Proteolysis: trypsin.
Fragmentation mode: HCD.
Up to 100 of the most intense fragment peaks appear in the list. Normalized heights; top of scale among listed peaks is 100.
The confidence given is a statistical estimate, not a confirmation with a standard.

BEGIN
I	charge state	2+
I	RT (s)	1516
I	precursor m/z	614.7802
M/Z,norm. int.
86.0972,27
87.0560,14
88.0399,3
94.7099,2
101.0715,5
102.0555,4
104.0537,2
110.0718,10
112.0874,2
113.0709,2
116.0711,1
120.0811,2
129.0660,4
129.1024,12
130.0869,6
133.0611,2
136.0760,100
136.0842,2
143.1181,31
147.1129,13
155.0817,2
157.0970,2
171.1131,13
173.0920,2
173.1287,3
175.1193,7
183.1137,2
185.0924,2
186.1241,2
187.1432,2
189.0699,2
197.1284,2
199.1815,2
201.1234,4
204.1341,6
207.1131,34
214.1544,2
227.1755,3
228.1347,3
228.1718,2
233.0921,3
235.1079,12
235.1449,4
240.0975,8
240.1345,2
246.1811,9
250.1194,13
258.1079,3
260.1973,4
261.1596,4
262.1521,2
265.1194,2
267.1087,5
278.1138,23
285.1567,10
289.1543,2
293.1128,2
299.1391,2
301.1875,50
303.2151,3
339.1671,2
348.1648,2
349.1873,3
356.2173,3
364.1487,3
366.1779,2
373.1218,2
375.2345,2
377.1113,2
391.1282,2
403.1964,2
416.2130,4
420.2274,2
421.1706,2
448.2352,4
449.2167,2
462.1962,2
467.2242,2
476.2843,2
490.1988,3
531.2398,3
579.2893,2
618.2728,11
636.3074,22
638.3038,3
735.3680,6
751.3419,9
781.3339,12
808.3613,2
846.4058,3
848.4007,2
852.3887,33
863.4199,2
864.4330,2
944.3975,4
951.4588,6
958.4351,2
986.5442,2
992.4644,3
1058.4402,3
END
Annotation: 147.1129 [y1], 204.1341 [y2], 301.1875 [y3], 416.2130 [y4], 531.2398 [y5], 618.2728 [y6], 781.3339 [y7], 944.3975 [y8], 1058.4402 [y9], 171.1131 [b2], 285.1567 [b3], 129.1024 [y1-H2O], 130.0869 [y1-NH3], 186.1241 [y2-H2O], 143.1181 [a2], 155.0817 [internal PG], 228.1347 [internal LN], 250.1194 [internal NY-CO], 278.1138 [internal NY], 86.0972 [immonium L/I], 87.0560 [immonium N], 88.0399 [immonium D], 136.0760 [immonium Y]
Candidate peptides:
  GLNYYSDDPGK (99%)
Elemental formula: C54H77N13O20
Monoisotopic mass: 1227.5408 Da
Error: +4.1 ppm
Matched intensity: 54%
Backbone bonds with an ion: 9 of 10
Neutral mass: 1227.546 Da